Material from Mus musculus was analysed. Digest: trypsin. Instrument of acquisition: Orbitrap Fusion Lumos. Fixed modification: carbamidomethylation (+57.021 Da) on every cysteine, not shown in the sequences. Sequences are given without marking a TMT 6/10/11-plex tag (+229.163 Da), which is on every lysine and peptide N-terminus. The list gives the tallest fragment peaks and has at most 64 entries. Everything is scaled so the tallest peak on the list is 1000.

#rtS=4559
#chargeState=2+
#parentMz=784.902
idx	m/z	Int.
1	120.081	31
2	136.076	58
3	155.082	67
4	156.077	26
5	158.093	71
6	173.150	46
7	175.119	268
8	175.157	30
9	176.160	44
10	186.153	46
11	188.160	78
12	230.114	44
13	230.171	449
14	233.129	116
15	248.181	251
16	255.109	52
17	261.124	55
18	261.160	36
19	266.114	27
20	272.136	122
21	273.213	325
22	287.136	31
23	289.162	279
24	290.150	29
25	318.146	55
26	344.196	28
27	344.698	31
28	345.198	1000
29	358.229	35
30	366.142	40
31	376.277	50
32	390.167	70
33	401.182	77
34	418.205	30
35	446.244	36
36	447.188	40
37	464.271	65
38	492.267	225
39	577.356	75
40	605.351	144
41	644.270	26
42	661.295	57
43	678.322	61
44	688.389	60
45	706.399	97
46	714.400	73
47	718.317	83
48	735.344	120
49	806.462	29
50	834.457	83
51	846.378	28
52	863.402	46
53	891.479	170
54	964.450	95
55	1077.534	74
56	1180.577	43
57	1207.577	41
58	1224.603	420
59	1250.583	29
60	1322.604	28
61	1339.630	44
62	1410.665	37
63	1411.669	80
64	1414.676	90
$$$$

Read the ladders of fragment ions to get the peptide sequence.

Charge 2+ and m/z 784.902 put the neutral mass of the precursor at 1567.789 Da.

y ions read from the C-terminal end; the starting point is water plus a proton (19.018):
y1 175.119: +156.101 = R
y2 289.162: +114.043 = N
y3 418.205: +129.043 = E
y5 678.322: +260.117 = a gap, perhaps L/I + M(+15.99), or P + Y
y6 735.344: +57.022 = G
y7 863.402: +128.058 = Q
y8 964.450: +101.048 = T
y9 1077.534: +113.084 = L/I
y10 1224.603: +147.069 = F
Last y ion to MH+: 344.19 = possibly D, after taking off the terminal +229.16

In the b series, reading runs from the N-terminus and begins at a proton (1.007):
b1 345.198: +344.191 = possibly D, after taking off the terminal +229.16
b2 492.267: +147.069 = F
b3 605.351: +113.084 = L/I
b4 706.399: +101.048 = T
b5 834.457: +128.058 = Q
b6 891.479: +57.022 = G

So far the sequence reads <344.191>FLTQG<260.117>ENR, with masses in place of the unread parts. Each L may be isoleucine.

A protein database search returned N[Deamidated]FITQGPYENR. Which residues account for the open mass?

[TMT6plex]-N[Deamidated] weighs 344.190, for the gap of 344.191.
PY weighs 260.116, for the gap of 260.117.
Peptide mass: 1567.783 Da (calculated).

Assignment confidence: 0.99
Matched peaks:
imm. F 120.081
imm. Y 136.076
internal GP 155.082
y_1-NH3 158.093
y_1 175.119
internal TQ 230.114
cleaved tag 230.171
internal PY-CO 233.129
internal PY 261.124
internal FI 261.160
y_2-NH3 272.136
internal TQG 287.136
y_2 289.162
internal GPY 318.146
b_1 345.198
internal PYE 390.167
y_3-NH3 401.182
y_3 418.205
internal GPYE 447.188
a_2 464.271
b_2 492.267
a_3 577.356
b_3 605.351
y_5-NH3 661.295
y_5 678.322
b_4-H2O 688.389
b_4 706.399
y_6-NH3 718.317
y_6 735.344
a_5 806.462
b_5 834.457
y_7-NH3 846.378
y_7 863.402
b_6 891.479
y_8 964.450
y_9 1077.534
y_10-NH3 1207.577
y_10 1224.603